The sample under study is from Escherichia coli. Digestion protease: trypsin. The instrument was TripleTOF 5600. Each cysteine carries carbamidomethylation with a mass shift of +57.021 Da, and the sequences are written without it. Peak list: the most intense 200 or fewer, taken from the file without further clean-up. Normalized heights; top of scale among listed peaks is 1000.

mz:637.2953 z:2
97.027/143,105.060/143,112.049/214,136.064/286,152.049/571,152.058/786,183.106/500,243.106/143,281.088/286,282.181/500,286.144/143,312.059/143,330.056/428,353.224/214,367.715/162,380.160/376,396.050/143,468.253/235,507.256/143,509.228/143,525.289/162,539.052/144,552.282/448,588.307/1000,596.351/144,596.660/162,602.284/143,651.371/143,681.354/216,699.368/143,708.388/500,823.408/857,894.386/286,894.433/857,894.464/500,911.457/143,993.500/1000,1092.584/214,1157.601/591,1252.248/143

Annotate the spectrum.
552.282 = y5; 823.408 = y8; 894.433 = y9; 993.500 = y10; 1092.584 = y11; 281.088 = b2; 380.160 = b3; 282.181 = b3-H3PO4; 353.224 = b4-H3PO4; 468.253 = b5-H3PO4; 681.354 = b8-H3PO4; 588.307 = precursor-H3PO4 2+

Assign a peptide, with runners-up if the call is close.
T(ph)VVADGVGQGYK
Confidence in the match: 99%
Not ruled out: n/a

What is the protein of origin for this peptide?
UPF0325 protein YaeH (yaeH, P62769), residues 56 to 67.